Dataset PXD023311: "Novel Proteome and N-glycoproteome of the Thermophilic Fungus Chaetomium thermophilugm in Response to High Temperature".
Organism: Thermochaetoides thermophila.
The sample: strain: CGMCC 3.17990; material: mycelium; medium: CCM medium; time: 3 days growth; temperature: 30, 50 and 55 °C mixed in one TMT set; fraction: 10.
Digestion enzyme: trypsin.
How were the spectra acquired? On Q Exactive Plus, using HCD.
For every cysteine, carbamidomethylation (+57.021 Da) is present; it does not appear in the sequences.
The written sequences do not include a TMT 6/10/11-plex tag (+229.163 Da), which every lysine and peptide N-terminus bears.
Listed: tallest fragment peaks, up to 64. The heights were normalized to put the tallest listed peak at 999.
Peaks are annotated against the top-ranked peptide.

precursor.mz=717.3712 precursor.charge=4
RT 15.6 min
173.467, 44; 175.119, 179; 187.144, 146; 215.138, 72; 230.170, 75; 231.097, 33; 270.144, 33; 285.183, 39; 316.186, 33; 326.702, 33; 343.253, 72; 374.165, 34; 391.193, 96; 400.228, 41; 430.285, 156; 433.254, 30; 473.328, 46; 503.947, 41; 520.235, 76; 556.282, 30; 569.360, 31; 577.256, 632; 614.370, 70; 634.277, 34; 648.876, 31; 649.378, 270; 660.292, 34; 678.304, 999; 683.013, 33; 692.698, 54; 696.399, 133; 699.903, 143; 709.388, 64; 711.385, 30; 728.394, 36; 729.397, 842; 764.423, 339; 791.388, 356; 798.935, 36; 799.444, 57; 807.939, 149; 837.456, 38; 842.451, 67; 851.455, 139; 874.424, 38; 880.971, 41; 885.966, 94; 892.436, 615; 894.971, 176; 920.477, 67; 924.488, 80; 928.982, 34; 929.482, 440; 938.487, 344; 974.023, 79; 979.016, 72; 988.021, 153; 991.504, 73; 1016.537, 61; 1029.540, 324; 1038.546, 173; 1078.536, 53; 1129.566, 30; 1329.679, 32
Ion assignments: 175.119 y1, 187.144 internal TI-28, 215.138 internal TI, 230.170 tag ion, 231.097 internal TE, 316.186 internal TIT, 343.253 b1, 374.165 y3-17, 391.193 y3, 430.285 b2, 520.235 y4, 569.360 internal PNK, 577.256 y5, 614.370 b4, 649.378 b8^2, 660.292 y6-18, 678.304 y6, 699.903 b9^2, 711.385 b5-18, 729.397 b5, 764.423 b10^2, 791.388 y7, 798.935 b11-18^2, 799.444 b11-18^2 iso1, 807.939 b11^2, 842.451 b12-18^2, 851.455 b12^2, 874.424 y8-18, 885.966 b13-18^2, 892.436 y8, 894.971 b13^2, 929.482 b14-18^2, 938.487 b14^2, 979.016 b15-18^2, 988.021 b15^2, 991.504 y9, 1029.540 b16-18^2, 1038.546 b16^2, 1078.536 y10
First choice: LSPSDPNKTESSSSVTITGETDR
Est. probability: 0.99
Mods: only the fixed ones | Error: -1.8 ppm | Intensity explained: 87% | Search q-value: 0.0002 | Observed mass: 2865.456 Da | Order not fixed by the main ion series: P3-S4, P6-K8, T21-D22